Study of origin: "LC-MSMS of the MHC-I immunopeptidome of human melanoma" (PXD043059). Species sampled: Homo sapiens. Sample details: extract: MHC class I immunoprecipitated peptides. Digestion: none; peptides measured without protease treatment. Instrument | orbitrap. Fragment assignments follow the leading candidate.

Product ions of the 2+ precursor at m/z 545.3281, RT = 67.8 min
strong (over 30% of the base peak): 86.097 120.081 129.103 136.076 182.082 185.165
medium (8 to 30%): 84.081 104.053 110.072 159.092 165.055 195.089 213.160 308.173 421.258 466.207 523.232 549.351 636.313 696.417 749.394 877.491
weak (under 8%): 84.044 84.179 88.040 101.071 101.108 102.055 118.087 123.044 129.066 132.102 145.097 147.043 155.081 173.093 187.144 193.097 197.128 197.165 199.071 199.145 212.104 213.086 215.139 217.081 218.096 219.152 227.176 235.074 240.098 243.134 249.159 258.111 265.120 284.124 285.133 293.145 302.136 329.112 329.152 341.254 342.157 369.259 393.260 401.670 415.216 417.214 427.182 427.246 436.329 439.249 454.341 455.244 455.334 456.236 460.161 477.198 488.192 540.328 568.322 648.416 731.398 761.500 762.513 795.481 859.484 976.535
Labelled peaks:
  84.08 immonium K-NH3
  86.10 immonium L/I
  101.11 immonium K
  110.07 immonium H
  120.08 immonium F
  136.08 immonium Y
  182.08 y1
  185.17 a2
  195.09 internal GH
  213.16 b2
  227.18 internal II
  285.13 internal HF
  308.17 internal IGH
  329.15 y2
  341.25 b3
  342.16 internal GHF
  421.26 internal IIGH
  436.33 b4-H2O
  439.25 y7(2+)
  454.34 b4
  466.21 y3
  523.23 y4
  636.31 y5
  749.39 y6
  761.50 b7
  877.49 y7
Top hit: IVKIIGHFY [firm]
Mods: none
Chemical formula: C55H84N12O11
Mass error: +3.1 ppm
Intensity explained: 62%
Bond coverage: 7 of 8
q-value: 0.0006
Source protein: Insulin-like growth factor 2 mRNA-binding protein 1 (IGF2BP1, Q9NZI8)